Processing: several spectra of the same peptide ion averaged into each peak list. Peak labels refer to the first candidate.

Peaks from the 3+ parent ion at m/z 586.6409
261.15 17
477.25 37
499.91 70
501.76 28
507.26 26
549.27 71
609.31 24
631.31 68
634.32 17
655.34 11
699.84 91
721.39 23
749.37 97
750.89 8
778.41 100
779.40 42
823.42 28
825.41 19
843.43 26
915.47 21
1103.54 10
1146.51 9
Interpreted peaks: 261.15 b2 | 499.91 y14+++ | 501.76 y9++ | 507.26 y4 | 631.31 y12++ | 655.34 b6 | 699.84 b13++ | 721.39 y6 | 749.37 y14++ | 778.41 y7 | 779.40 y7 isotope | 825.41 b8-H2O | 843.43 b8 | 915.47 y8 | 1103.54 y10
Candidates, best first: {"LFVHSATSHGLTFNAR": 0.99}
Theoretical neutral mass: 1756.9009 Da; Intensity explained: 77%; Bonds covered: 9 of 15

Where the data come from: The sample was prepared from Zea mays. Fragmented by CID.